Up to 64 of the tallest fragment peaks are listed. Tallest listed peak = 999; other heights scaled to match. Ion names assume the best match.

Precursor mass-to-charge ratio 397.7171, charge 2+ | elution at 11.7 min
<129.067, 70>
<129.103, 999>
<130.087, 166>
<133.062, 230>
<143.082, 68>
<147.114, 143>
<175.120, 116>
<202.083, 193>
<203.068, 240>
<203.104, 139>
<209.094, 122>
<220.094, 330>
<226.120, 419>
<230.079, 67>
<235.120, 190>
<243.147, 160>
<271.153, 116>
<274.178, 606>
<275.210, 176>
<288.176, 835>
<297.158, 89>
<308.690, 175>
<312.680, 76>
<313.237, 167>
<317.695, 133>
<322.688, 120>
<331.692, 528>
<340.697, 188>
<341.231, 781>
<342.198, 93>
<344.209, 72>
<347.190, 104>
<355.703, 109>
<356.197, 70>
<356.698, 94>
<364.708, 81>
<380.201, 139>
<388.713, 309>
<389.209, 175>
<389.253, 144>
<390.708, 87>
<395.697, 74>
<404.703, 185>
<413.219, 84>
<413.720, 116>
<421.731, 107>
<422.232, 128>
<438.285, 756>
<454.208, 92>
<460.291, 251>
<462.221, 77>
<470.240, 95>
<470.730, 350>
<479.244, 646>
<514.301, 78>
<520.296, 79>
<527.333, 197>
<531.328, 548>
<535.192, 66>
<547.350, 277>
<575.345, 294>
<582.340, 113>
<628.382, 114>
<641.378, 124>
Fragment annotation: 133.06 is y1+ +N, 220.09 is y2+ +S, 454.21 is y4+ +PH, 341.23 is b3+ +RAL, 438.29 is b4+ +P, 575.35 is b5+ +H, 288.18 is b5++, 331.69 is b6++ +S, 202.08 is y2-H2O+, 203.07 is y2-NH3+, 322.69 is b6-H2O++, 313.24 is a3+, 547.35 is a5+, 388.71 is p-H2O++, 389.21 is p-NH3++
Best hit: RALPHSN
Estimated confidence: 70%
Alternatives: none of these (30%)

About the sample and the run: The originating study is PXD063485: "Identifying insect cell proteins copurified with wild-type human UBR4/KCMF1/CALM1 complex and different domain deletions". The material is from Trichoplusia ni. Conditions of this sample: strain: High Five cells; material: purified recombinant human UBR4/KCMF1/CALM1 complex with copurified insect proteins; extract: HisTrap affinity and size-exclusion purification. The enzyme used for digestion was trypsin. How were the spectra acquired? On Orbitrap Exploris 480, using HCD.